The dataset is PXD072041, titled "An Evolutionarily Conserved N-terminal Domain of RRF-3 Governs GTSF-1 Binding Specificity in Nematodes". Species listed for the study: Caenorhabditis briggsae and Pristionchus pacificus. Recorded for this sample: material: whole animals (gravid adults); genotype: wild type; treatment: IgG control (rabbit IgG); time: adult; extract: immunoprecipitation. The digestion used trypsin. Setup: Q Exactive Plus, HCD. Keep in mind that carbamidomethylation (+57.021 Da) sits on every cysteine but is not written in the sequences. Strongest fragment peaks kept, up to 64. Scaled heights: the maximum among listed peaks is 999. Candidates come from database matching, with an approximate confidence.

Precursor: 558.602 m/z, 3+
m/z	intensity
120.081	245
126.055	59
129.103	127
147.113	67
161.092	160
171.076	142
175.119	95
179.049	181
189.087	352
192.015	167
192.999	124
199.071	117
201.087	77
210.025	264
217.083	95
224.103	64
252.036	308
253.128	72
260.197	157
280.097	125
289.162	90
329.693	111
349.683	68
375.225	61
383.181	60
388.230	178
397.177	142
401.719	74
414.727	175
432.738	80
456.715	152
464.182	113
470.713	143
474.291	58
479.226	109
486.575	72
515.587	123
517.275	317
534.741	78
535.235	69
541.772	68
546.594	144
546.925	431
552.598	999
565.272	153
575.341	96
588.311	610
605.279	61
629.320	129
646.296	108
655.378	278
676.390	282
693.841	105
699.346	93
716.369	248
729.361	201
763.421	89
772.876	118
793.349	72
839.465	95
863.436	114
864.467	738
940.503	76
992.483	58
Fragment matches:
175.119: y(1) +R
289.162: y(2) +N
388.230: y(3) +V
517.275: y(4) +E
588.311: y(5) +A
716.369: y(6) +Q
863.436: y(7) +F
992.483: y(8) +E
565.272: y(9)++ +H
629.320: y(10)++ +K
693.841: y(11)++ +E
729.361: y(12)++ +A
486.575: y(12)+++
772.876: y(13)++ +S
515.587: y(13)+++
217.083: b(2) +ES
699.346: y(6)-NH3
349.683: y(6)-H2O++
199.071: b(2)-H2O
793.349: b(7)-H2O
397.177: b(7)-H2O++
470.713: b(8)-H2O++
534.741: b(9)-H2O++
535.235: b(9)-NH3++
189.087: a(2)
552.598: parent-H2O+++
201.087: AE internal
120.081: imm(F)
Ranked matches:
1. ESAEKHEFQAEVNR (confident, 99%)
Theoretical neutral mass: 1672.7805 Da
Explained intensity: 49%
Bond coverage: 13 of 13
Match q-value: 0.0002
Protein match: Histidine kinase/HSP90-like ATPase domain-containing protein (WBGene00106324, A0A8R1UBC7)
Taxon: Pristionchus pacificus
Observed mass: 1672.784 Da
Residues whose order the peaks leave open: none